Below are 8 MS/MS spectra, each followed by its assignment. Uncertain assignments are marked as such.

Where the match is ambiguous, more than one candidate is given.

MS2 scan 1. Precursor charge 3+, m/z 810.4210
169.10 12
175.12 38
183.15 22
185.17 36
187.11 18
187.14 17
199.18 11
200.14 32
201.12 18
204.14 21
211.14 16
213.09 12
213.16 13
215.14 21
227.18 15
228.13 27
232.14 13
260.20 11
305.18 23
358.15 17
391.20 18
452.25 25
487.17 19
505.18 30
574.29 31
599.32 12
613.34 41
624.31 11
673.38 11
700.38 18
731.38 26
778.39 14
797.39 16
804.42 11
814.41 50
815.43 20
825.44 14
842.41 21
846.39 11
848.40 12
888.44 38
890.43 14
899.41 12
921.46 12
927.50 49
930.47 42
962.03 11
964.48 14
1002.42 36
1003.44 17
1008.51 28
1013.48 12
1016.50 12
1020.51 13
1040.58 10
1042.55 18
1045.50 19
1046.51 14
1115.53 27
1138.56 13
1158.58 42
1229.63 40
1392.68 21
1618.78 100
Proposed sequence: TLSALSDAGQDVMVLLNSPAAAQR at M+1
Estimated probability: 0.90
Elemental formula: C102H174N30O36S
Share of listed intensity explained: 22%
Cleavages seen: 8 of 23
From protein: Utrophin isoform X1 (utrn, A0AC58INB8)
Taxon: Danio rerio
Measured neutral mass: 2428.241 Da (M+1 peak)
Assignments: 814.41 = y8, 927.50 = y9, 1158.58 = b12, 613.34 = y6, 175.12 = y1, 215.14 = b2, 700.38 = y7, 187.14 = a2, 797.39 = y8-NH3, 804.42 = precursor-NH3+++, 1040.58 = y10

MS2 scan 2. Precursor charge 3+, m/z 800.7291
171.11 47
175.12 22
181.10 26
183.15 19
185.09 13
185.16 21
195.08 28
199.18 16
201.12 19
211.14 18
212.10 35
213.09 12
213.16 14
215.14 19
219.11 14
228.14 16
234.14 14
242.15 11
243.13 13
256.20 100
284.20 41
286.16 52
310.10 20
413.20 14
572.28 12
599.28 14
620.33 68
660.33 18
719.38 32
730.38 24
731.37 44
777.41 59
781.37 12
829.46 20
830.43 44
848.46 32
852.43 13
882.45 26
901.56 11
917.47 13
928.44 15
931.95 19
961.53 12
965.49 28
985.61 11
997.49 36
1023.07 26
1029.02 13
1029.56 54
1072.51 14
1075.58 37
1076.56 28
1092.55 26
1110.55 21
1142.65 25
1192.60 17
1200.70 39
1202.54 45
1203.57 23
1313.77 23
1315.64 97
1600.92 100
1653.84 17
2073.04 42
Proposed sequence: NPDPLC(+57.02)VFTYVQALC(+57.02)HHLSK at M+1
Estimated probability: 0.60
Also possible: anything else [0.40]
Measured neutral mass: 2399.165 Da (M+1 peak)
Assignments: 2073.04 = y17, 212.10 = b2, 965.49 = y8, 195.08 = b2-NH3, 310.10 = b3-NH3, 931.95 = y15++, 234.14 = y2, 781.37 = y6

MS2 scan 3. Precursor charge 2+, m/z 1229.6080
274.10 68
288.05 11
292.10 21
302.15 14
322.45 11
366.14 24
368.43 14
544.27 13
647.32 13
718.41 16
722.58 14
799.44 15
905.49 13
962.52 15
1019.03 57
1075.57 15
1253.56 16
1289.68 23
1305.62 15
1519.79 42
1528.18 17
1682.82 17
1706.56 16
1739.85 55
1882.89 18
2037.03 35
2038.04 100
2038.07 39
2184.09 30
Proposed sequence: GESFPLSGYETTLDELGSVTNLK at M+1
Estimated probability: 0.90
Elemental formula: C108H169N25O40
Share of listed intensity explained: 60%
Cleavages seen: 8 of 22
From protein: Collagen alpha-1(XII) chain (col12a1b, A0A8M6YUY1)
Taxon: Danio rerio
Measured neutral mass: 2457.201 Da (M+1 peak)
Assignments: 2038.04 = y19 isotope, 274.10 = b3, 1019.03 = y19++, 1739.85 = y16, 1519.79 = y14, 2037.03 = y19, 2184.09 = y20, 1289.68 = y12, 1682.82 = y15, 718.41 = y7, 1075.57 = y10

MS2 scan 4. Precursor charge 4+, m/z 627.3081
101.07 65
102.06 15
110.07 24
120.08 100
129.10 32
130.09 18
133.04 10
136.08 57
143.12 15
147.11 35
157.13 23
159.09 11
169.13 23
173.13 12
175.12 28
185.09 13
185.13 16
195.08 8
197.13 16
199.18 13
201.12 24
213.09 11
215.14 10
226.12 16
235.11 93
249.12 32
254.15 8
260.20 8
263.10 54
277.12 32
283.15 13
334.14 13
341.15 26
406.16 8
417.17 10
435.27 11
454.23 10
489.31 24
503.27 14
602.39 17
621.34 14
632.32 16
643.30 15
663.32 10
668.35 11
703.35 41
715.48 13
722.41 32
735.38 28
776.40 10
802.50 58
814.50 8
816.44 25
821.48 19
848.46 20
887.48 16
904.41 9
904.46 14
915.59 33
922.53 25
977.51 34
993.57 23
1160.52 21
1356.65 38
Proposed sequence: LAM(+57.02)QEFM(+15.99)ILPVGAQNFHEAMR
Estimated probability: 0.20
Also possible: LAMQE(+57.02)FM(+15.99)ILPVGAQNFHEAMR [0.10]; anything else [0.70]
Measured neutral mass: 2505.203 Da
Assignments (top candidate): 120.08 = immonium F, 101.07 = immonium Q, 1356.65 = y12, 175.12 = y1, 735.38 = y13++, 110.07 = immonium H, 157.13 = a2, 1160.52 = y10, 185.13 = b2, 102.06 = immonium E, 643.30 = y5, 904.41 = y7, 254.15 = int(PVG)

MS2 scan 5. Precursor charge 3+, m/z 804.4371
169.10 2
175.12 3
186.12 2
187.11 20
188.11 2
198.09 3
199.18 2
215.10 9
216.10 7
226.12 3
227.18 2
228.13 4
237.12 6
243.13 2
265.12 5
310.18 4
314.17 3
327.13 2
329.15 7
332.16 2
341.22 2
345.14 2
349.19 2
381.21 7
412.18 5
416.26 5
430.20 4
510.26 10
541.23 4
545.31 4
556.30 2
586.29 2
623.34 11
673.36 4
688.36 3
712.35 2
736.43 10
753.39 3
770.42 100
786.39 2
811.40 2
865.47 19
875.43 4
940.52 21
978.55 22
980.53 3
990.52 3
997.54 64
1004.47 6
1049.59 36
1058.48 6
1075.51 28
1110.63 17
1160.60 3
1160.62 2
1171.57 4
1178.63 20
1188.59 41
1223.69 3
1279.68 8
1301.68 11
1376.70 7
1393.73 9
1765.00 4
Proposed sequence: TYVYK(+57.02)YEALLLGGLPQEGLAR
Estimated probability: 0.70
Also possible: anything else [0.30]
Measured neutral mass: 2410.289 Da
Assignments: 770.42 = y7, 997.54 = y10, 1188.59 = b9, 1075.51 = b8, 940.52 = y9, 1110.63 = y11, 1301.68 = b10, 1004.47 = b7, 237.12 = a2, 1058.48 = b8-NH3, 416.26 = y4, 412.18 = int(PQEG), 265.12 = b2, 545.31 = y5, 228.13 = int(LGG), 1171.57 = b9-NH3, 673.36 = y6, 875.43 = b6, 175.12 = y1, 753.39 = y7-NH3, 226.12 = int(PQ), 1160.60 = a9, 314.17 = int(EAL), 586.29 = b9-NH3++, 227.18 = int(LL), 341.22 = int(LLGG), 199.18 = int(LL-CO), 349.19 = int(YK(+57.02))

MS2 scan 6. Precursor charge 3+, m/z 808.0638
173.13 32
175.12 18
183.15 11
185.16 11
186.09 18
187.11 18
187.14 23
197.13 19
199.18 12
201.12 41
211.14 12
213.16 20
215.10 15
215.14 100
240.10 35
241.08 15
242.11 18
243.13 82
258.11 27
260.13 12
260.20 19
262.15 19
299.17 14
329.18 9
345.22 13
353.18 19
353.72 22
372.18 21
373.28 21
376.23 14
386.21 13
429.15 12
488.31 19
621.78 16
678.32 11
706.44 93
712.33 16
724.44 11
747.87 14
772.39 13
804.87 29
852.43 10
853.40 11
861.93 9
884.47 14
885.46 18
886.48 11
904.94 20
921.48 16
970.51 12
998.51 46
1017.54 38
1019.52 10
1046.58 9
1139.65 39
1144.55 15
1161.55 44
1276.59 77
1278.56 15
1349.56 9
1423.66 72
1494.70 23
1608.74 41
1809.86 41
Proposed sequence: LEEQLSINAFDYNC(+57.02)HVDLIK at M+1
Estimated probability: 0.90
Elemental formula: C107H165N27O35S
Share of listed intensity explained: 62%
Cleavages seen: 14 of 19
Measured neutral mass: 2421.170 Da (M+1 peak)
Assignments: 215.14 = a2, 243.13 = b2, 1276.59 = y10, 1423.66 = b12, 998.51 = b9, 1161.55 = y9, 1608.74 = y13, 201.12 = int(LS), 240.10 = int(EQ-H2O), 173.13 = int(LS-CO), 804.87 = y13++, 258.11 = int(EQ), 1494.70 = y12, 187.14 = y3++, 353.72 = y6-H2O++, 373.28 = y3, 372.18 = b3, 904.94 = y15++, 260.20 = y2, 488.31 = y4, 187.11 = int(VD-CO), 186.09 = int(NA), 712.33 = y11++, 215.10 = int(VD), 1144.55 = y9-NH3, 299.17 = int(INA), 747.87 = y12++, 884.47 = y7, 386.21 = int(SINA), 724.44 = y6, 852.43 = y14-H2O++, 329.18 = int(QLS)

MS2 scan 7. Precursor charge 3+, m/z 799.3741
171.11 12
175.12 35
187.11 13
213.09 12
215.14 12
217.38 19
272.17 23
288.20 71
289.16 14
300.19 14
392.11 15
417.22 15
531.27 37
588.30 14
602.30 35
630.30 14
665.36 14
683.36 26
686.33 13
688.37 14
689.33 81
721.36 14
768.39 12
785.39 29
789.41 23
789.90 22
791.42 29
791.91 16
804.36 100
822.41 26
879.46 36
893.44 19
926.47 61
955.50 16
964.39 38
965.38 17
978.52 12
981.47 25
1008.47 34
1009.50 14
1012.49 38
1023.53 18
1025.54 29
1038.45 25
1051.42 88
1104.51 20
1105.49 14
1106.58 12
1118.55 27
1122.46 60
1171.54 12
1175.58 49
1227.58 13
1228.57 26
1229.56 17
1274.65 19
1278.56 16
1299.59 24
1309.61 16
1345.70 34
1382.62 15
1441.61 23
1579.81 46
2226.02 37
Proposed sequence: GLYTNIH(+57.02)VYGVASC(+57.02)DSANQNR
Estimated probability: 0.65
Also possible: anything else [0.35]
Measured neutral mass: 2395.100 Da
Assignments: 804.36 = y7, 1051.42 = y9, 689.33 = y6, 1122.46 = y10, 1175.58 = b10, 964.39 = y8, 531.27 = y4, 2226.02 = y19, 602.30 = y5, 175.12 = y1, 1345.70 = b12, 1118.55 = b9, 1441.61 = y13, 1104.51 = y19-H2O++, 1274.65 = b11, 955.50 = b8, 1278.56 = y12, 417.22 = y3, 289.16 = y2, 588.30 = b10++, 171.11 = b2

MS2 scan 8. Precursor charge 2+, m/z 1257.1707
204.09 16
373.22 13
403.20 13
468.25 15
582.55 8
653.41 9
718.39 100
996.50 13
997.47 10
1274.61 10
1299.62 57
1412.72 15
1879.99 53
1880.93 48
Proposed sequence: LVSIGYPQELLGFVYDPTFPTR at M+1
Estimated probability: 0.60
Also possible: anything else [0.40]
Measured neutral mass: 2512.327 Da (M+1 peak)
Assignments: 718.39 = y6, 1299.62 = y11, 1879.99 = y16, 468.25 = int(PQEL), 1412.72 = y12, 373.22 = y3

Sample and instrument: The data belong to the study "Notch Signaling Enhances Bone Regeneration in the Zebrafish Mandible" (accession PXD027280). The sample is from Danio rerio. Homogenized mandible tissue protein (200 µg) digested by FASP with LysC and trypsin, C18 desalted; nanoUPLC 180 min reversed-phase gradient on Q Exactive HF, positive ESI, Top15 data-dependent HCD. The peptides come from proteins digested with trypsin. Instrument for these spectra: Q Exactive HF. Where isotope peaks gave a fragment's charge, it was converted to its singly charged m/z.